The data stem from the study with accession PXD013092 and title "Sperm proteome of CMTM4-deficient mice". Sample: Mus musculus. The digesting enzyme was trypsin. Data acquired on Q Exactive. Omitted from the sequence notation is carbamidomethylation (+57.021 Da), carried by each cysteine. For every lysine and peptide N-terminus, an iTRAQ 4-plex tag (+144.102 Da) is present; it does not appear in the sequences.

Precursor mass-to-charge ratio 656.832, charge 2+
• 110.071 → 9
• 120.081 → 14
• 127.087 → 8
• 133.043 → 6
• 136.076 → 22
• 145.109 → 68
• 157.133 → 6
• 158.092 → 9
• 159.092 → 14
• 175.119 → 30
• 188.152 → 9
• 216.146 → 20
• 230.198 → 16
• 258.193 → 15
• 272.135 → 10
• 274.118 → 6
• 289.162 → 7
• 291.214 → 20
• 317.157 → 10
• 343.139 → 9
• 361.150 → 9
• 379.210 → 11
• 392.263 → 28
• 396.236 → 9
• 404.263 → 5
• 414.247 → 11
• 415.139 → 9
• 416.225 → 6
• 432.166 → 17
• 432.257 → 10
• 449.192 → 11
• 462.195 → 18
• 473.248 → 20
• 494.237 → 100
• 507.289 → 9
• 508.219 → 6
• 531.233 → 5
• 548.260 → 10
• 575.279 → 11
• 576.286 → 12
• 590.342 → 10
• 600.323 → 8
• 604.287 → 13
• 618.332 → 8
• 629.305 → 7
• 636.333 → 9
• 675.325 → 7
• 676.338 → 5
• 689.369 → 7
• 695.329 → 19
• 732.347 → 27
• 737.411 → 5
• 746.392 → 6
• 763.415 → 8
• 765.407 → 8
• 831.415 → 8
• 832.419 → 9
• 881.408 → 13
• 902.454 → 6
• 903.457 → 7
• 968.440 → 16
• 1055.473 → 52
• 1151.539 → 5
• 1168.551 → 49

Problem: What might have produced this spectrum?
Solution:
1. LSSWFVCNR [high, 99%]

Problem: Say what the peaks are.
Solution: 145.109 [whole tag], 1055.473 [y8], 175.119 [y1], 695.329 [y5], 432.166 [y3-NH3], 968.440 [y7], 230.198 [a1], 258.193 [b1], 159.092 [immonium W], 120.081 [immonium F], 881.408 [y6], 414.247 [b3-H2O], 449.192 [y3], 432.257 [b3], 548.260 [y4], 590.342 [a4], 272.135 [y2-NH3], 343.139 [int(SSW-H2O)], 158.092 [y1-NH3], 361.150 [int(SSW)], 600.323 [b4-H2O], 618.332 [b4], 765.407 [b5], 289.162 [y2], 508.219 [int(SSWF)], 133.043 [immonium C(cam)], 404.263 [a3], 531.233 [y4-NH3], 737.411 [a5]